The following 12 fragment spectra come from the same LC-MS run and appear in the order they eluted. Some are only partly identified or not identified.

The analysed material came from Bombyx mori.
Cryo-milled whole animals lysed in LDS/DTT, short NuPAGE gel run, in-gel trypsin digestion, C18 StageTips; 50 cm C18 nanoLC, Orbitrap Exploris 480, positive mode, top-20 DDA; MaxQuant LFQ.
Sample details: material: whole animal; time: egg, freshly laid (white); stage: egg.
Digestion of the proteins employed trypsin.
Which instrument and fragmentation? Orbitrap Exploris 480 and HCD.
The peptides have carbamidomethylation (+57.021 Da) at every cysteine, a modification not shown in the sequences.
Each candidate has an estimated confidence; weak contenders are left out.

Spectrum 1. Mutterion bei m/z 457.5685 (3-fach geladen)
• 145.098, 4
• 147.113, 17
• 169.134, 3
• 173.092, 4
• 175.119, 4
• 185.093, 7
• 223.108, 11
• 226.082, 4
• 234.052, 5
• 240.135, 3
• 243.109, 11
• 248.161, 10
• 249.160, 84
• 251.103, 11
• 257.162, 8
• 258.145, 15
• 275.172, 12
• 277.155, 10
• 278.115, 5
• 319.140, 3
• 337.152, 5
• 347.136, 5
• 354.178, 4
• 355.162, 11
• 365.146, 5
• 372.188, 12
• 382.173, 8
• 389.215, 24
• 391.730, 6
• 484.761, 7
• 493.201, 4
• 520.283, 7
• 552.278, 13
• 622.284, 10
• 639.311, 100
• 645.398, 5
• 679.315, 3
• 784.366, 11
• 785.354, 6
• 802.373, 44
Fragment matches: {"y1": 147.113, "y2": 248.161, "y6": 645.398, "y7++": 391.730, "y9++": 484.761, "y10++": 520.283}
Sequences that fit:
1. ETTAADHGNIITK | very likely, 90%
Matched intensity: 10% | Backbone bonds with an ion: 6 of 12 | Species: Bombyx mori | Precursor neutral mass: 1369.684 Da | Residues whose order the peaks leave open: E1-T3, A5-D6, G8-I11

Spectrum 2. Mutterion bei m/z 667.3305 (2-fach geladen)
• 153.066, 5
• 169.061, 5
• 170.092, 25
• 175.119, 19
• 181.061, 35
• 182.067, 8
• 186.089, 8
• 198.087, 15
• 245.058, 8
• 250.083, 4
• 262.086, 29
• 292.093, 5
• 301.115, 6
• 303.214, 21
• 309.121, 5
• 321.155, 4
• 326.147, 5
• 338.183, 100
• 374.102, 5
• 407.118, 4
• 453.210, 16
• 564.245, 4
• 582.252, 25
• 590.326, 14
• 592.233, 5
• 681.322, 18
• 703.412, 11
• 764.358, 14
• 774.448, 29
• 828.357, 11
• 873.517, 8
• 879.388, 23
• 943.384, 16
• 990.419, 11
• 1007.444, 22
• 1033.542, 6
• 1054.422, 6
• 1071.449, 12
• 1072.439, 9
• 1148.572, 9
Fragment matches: {"y1": 175.119, "y2": 303.214, "y5": 590.326, "y6": 703.412, "y7": 774.448, "y8": 873.517, "y9": 1033.542, "y10": 1148.572, "b2": 186.089, "b3": 301.115, "b2-NH3": 169.061}
Sequences that fit:
1. GQDCVAIATDKR | near certain, 99%
Matched intensity: 23% | Backbone bonds with an ion: 8 of 11 | Species: Bombyx mori | Precursor neutral mass: 1332.646 Da | Residues whose order the peaks leave open: G1-Q2, A8-D10
Probably co-isolated: NM[Oxidation]QDM[Oxidation]VEDYR, 2+, precursor 666.76. Ions: b2 262.086, y2 338.183, y3 453.210, y4 582.252, y5 681.322, y6 828.357, y7 943.384, y8 1071.449

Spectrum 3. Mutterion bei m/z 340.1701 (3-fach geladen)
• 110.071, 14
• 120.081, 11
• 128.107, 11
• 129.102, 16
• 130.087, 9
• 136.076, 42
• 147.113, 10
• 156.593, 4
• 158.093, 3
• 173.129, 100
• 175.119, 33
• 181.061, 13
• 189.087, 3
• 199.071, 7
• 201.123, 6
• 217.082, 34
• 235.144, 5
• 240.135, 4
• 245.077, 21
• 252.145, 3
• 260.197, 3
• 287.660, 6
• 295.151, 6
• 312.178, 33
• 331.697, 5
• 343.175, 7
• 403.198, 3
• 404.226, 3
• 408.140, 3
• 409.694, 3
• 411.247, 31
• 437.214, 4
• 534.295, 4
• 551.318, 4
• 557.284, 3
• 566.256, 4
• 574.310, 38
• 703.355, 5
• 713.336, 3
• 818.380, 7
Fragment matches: {"y1": 175.119, "y2": 312.178, "y2++": 156.593, "y3": 411.247, "y4": 574.310, "y4++": 287.660, "y5": 703.355, "y6": 818.380, "y6++": 409.694, "b2": 201.123, "y1-NH3": 158.093, "y2-NH3": 295.151, "y4-NH3": 557.284, "y5-H2O++": 343.175, "a2": 173.129, "int DE-CO": 217.082, "int DE": 245.077, "int DEY": 408.140, "imm H": 110.071, "imm Y": 136.076}
Sequences that fit:
1. SIDEYVHR | near certain, 99%
Matched intensity: 76% | Backbone bonds with an ion: 6 of 7 | Precursor neutral mass: 1017.488 Da | Residues whose order the peaks leave open: S1-I2

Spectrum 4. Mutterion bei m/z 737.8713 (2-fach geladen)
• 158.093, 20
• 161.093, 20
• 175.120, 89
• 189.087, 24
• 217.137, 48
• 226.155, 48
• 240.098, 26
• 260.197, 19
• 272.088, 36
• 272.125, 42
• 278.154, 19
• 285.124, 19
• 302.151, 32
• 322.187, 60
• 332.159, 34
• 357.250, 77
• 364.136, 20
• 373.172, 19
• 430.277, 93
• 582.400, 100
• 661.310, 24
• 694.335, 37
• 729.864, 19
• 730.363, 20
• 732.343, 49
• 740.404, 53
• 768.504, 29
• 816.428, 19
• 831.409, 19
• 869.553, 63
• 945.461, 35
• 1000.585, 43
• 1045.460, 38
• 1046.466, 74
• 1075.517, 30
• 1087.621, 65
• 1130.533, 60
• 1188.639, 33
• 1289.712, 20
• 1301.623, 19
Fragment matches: {"y1": 175.120, "y4": 430.277, "y8": 816.428, "y9": 945.461, "b6": 730.363, "b9": 1045.460, "y1-NH3": 158.093, "a2": 217.137, "int AEA": 272.125}
Sequences that fit:
1. MLREEAEADAALR | very likely, 90%
Matched intensity: 25% | Backbone bonds with an ion: 5 of 12 | Species: Bombyx mori | Precursor neutral mass: 1473.728 Da | Residues whose order the peaks leave open: M1-E4, E7-D9, A10-L12

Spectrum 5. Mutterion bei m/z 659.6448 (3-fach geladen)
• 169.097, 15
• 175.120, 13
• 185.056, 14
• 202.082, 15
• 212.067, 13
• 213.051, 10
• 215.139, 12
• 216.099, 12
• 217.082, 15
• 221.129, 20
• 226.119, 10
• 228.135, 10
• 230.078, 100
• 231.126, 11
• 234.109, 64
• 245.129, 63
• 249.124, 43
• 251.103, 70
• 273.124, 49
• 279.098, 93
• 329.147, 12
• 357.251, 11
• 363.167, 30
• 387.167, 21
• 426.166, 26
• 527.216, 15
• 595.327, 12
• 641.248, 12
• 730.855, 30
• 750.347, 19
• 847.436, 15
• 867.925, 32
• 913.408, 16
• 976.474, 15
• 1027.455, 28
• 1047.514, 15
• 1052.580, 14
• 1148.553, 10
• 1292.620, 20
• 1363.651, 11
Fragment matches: {"y7": 847.436, "y8": 976.474, "y9": 1047.514, "y10": 1148.553, "y12": 1292.620, "y13": 1363.651, "y14++": 730.855, "b2": 230.078, "b3": 329.147, "b2-H2O": 212.067, "b2-NH3": 213.051, "a2": 202.082, "int AGS": 216.099, "int PAG": 226.119}
Sequences that fit:
1. DNVTSPAGSTAEGTYHLEK | near certain, 99%
Matched intensity: 28% | Backbone bonds with an ion: 9 of 18 | Precursor neutral mass: 1975.913 Da | Residues whose order the peaks leave open: D1-N2, T4-S5, G8-S9, G13-K19

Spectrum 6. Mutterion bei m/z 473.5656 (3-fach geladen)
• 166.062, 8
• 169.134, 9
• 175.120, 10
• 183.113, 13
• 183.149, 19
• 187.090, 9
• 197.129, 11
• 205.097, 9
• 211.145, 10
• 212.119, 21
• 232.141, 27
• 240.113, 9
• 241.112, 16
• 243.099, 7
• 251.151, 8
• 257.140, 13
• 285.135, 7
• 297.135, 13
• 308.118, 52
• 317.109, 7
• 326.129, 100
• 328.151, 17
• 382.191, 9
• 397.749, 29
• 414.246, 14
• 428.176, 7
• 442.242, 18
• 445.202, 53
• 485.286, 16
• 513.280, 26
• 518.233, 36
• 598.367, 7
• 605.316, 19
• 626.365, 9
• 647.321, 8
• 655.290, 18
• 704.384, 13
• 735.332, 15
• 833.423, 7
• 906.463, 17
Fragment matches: {"y8": 906.463}
Sequences that fit:
1. MMLHPTMVETTK | toss-up, 60%
Precursor neutral mass: 1417.675 Da

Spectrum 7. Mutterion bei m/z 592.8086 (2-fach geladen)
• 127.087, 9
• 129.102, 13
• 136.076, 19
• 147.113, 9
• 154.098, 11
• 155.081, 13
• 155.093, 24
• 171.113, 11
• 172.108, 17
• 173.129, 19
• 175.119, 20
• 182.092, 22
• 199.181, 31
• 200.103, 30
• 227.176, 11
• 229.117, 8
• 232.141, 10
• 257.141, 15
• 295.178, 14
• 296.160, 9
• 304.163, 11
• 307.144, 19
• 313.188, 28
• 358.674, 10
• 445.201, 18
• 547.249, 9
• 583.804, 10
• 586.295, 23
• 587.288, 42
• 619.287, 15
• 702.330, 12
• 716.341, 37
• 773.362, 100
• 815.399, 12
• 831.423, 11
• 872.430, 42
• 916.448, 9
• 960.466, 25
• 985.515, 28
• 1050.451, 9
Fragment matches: {"y1": 175.119, "y5": 619.287, "y6": 716.341, "y6++": 358.674, "y7": 773.362, "y8": 872.430, "y9": 985.515, "b2": 200.103, "b3": 313.188, "b2-H2O": 182.092, "b3-H2O": 295.178, "b3-NH3": 296.160, "a2": 172.108, "parent-H2O++": 583.804, "int GP-CO": 127.087, "int GP": 155.081}
Sequences that fit:
1. QALVGPPESMR | near certain, 99%
Matched intensity: 51% | Backbone bonds with an ion: 6 of 10 | Precursor neutral mass: 1183.603 Da | Residues whose order the peaks leave open: Q1-A2, P7-M10

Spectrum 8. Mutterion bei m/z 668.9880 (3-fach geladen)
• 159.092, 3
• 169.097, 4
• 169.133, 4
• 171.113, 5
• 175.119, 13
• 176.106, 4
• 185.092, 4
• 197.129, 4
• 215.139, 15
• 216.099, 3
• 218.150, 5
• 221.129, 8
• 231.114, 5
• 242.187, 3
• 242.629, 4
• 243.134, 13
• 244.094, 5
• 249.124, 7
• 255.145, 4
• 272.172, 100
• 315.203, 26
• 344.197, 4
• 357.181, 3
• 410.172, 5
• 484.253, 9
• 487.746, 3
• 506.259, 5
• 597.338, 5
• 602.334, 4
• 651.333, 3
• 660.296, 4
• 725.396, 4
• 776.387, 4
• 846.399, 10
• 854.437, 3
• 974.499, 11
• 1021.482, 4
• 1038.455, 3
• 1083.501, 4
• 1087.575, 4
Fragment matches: {"y1": 175.119, "y2": 272.172, "y4": 484.253, "y4++": 242.629, "y5": 597.338, "y6": 725.396, "y7": 854.437, "b2": 243.134, "b3": 357.181, "y2-NH3": 255.145, "a2": 215.139, "int EN-CO": 216.099, "int EN": 244.094}
Sequences that fit:
1. LENPQHGNFNEQLPDPR | near certain, 99%
Matched intensity: 55% | Backbone bonds with an ion: 8 of 16 | Precursor neutral mass: 2003.942 Da | Residues whose order the peaks leave open: L1-E2, P4-N10, P14-D15

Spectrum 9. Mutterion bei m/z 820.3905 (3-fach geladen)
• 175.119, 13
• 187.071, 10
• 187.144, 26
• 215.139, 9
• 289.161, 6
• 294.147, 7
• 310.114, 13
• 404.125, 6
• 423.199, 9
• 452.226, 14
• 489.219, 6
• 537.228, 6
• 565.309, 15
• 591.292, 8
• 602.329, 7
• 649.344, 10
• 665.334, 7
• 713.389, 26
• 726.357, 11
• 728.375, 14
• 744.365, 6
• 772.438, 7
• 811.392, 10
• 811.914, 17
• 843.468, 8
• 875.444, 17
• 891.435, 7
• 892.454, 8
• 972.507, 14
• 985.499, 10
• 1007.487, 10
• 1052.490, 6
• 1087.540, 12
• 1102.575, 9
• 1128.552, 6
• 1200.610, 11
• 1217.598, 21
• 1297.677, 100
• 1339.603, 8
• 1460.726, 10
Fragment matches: {"y2": 294.147, "y3": 423.199, "y4": 537.228, "y5": 665.334, "y7": 892.454, "y8": 1007.487, "b2": 187.071, "b4": 404.125, "b10": 1052.490, "b13": 1339.603, "y7-NH3": 875.444, "y9-H2O": 1102.575, "y10-H2O": 1217.598, "y20-NH3++": 1128.552, "int GDH": 310.114}
Sequences that fit:
1. GECGIGDHILATDIDNLKNEM[Oxidation]K | very likely, 90%
Matched intensity: 27% | Backbone bonds with an ion: 10 of 21 | Precursor neutral mass: 2458.150 Da | Residues whose order the peaks leave open: G1-E2, C3-G4, I5-L10, A11-D13, N16-L17, M21-K22

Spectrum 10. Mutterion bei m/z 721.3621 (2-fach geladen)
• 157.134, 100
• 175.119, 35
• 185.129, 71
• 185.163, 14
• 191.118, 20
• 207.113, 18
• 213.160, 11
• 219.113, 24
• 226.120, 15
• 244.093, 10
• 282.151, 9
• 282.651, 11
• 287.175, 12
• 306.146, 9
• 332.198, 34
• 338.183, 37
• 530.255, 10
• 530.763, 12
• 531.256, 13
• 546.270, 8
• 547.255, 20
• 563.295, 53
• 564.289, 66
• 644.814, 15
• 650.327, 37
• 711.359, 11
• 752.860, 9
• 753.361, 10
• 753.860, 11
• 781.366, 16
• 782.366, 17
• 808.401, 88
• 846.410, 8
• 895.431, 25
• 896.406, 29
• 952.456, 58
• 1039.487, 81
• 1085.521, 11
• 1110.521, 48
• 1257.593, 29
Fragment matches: {"y1": 175.119, "y2": 338.183, "y6": 808.401, "y7": 895.431, "y8": 952.456, "y9": 1039.487, "y10": 1110.521, "y11": 1257.593, "b2": 185.129, "b3": 332.198, "y4-H2O": 546.270, "y4-NH3": 547.255, "a2": 157.134, "int FA-CO": 191.118, "int FA": 219.113, "int FAS": 306.146}
Sequences that fit:
1. AIFASGSPFPEYR | near certain, 99%
Matched intensity: 62% | Backbone bonds with an ion: 8 of 12 | Species: Bombyx mori | Precursor neutral mass: 1440.710 Da | Residues whose order the peaks leave open: A1-I2, P8-E11

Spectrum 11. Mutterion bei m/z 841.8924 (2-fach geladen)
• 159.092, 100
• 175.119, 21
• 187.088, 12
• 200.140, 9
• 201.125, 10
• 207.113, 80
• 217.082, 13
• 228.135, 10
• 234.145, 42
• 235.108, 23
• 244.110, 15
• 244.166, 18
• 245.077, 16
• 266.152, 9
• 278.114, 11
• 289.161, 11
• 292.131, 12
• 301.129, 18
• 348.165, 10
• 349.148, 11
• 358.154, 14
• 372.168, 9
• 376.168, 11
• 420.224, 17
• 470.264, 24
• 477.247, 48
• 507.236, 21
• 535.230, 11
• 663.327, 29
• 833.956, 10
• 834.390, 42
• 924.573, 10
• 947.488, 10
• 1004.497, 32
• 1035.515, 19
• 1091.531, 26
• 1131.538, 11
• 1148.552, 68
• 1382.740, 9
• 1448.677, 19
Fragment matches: {"y2": 234.145, "y3": 420.224, "y4": 477.247, "y5": 663.327, "y7": 834.390, "y9": 1004.497, "y10": 1091.531, "y11": 1148.552, "y14": 1448.677, "b2": 235.108, "b3": 292.131, "b4": 349.148, "b5": 535.230, "a2": 207.113, "a5": 507.236, "int GLG": 228.135, "int GW": 244.110, "int YGG": 278.114, "int NW": 301.129, "int GNW": 358.154, "imm W": 159.092}
Sequences that fit:
1. AYGGWGSGLGNWGWSK | near certain, 99%
Matched intensity: 73% | Backbone bonds with an ion: 11 of 15 | Precursor neutral mass: 1681.770 Da | Residues whose order the peaks leave open: A1-Y2, G8-L9, G10-N11, S15-K16

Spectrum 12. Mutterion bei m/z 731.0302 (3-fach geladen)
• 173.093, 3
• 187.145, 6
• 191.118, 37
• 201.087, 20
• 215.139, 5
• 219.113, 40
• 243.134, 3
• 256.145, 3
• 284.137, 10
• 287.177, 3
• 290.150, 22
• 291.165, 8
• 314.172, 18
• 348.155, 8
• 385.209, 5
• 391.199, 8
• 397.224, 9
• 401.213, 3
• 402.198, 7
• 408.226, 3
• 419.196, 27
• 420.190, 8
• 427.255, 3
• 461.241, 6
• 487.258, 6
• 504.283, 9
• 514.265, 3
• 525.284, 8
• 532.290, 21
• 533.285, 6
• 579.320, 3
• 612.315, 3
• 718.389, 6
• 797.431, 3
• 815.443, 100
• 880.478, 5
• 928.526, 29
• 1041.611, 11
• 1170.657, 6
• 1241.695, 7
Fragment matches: {"y5": 579.320, "y7++": 397.224, "y8": 880.478, "y11": 1241.695, "y3-H2O": 391.199, "y4-H2O": 504.283}
Sequences that fit:
1. FSDNHFTTTFISTIGIDFK | toss-up, 60%
Precursor neutral mass: 2190.069 Da
Probably co-isolated: AFAEIIPWIQSGK, 2+, precursor 730.40. Ions: b2 219.113, b3 290.150, y3 291.165, y6 718.389, y7 815.443, y8 928.526, y9 1041.611, y10 1170.657